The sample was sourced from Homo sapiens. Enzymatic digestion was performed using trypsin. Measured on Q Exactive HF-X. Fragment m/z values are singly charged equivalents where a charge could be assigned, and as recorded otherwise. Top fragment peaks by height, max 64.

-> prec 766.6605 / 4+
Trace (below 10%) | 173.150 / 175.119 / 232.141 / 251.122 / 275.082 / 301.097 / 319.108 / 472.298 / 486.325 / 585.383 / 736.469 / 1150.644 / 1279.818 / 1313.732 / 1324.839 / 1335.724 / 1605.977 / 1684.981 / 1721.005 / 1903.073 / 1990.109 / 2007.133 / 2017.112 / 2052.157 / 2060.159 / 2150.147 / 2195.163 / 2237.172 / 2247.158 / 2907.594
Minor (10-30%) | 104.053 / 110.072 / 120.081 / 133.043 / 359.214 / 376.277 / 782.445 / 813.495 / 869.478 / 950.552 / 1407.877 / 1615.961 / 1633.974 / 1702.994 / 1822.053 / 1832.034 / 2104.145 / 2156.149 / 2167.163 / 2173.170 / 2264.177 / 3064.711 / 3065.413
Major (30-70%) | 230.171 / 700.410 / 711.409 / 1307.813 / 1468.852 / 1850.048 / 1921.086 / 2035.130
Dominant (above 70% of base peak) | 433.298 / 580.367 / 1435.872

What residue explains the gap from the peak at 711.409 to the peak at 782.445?
Taking the difference yields 71.036, in agreement with alanine (A), residue mass 71.037.

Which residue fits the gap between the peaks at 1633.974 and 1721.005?
It works out to 87.031, which fits serine (S) (residue mass 87.032).

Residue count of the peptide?
Its length is 21 residues.

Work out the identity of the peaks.
376.277 (y(1)), 433.298 (y(2)), 580.367 (y(3)), 711.409 (y(4)), 782.445 (y(5)), 869.478 (y(6)), 359.214 (b(1)), 472.298 (b(2)), 585.383 (b(3)), 700.410 (b(4)), 813.495 (b(5)), 950.552 (b(6)), 1307.813 (b(7)), 1435.872 (b(8)), 1633.974 (b(10)), 1721.005 (b(11)), 1850.048 (b(12)), 1921.086 (b(13)), 2035.130 (b(14)), 2195.163 (b(15)), 1615.961 (b(10)-H2O), 1702.994 (b(11)-H2O), 1832.034 (b(12)-H2O), 1903.073 (b(13)-H2O), 2017.112 (b(14)-H2O), 2264.177 (b(16)-H2O), 1279.818 (a(7)), 1407.877 (a(8)), 1605.977 (a(10)), 1822.053 (a(12)), 2007.133 (a(14)), 2167.163 (a(15)), 275.082 (NC(cam) internal), 301.097 (C(cam)SA-H2O internal), 319.108 (C(cam)SA internal), 486.325 (K(tmt)Q internal), 736.469 (LHK(tmt)Q internal), 104.053 (Imm-M), 110.072 (Imm-H), 120.081 (Imm-F), 133.043 (Imm-C(cam)), 230.171 (tag ion)

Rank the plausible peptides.
1. (tmt)-ELLDLHK(tmt)QPTSEANC(cam)SAMFGK(tmt) | 99%

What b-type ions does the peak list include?
b1, b2, b3, b4, b5, b6, b7, b8, b10, b11, b12, b13, b14 and b15.